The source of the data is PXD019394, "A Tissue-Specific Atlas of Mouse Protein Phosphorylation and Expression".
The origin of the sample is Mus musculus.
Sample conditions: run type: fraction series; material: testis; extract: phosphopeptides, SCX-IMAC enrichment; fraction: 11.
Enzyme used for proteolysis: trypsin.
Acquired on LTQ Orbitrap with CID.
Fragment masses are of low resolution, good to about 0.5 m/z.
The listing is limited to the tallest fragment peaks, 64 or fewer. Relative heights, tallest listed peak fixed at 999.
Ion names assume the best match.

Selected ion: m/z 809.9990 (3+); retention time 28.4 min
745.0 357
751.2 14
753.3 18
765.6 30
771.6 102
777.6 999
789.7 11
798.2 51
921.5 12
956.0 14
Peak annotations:
- y13^2, 745.0
- p-H3PO4^3, 777.6
Interpretation: RETTVAS[Phospho]DS[Phospho]EEEAGKEESSVK (very low, 10%) / RETTVAS[Phospho]DSEEEAGKEES[Phospho]SVK (very low, 10%) / RETTVAS[Phospho]DSEEEAGKEESS[Phospho]VK (very low, 10%)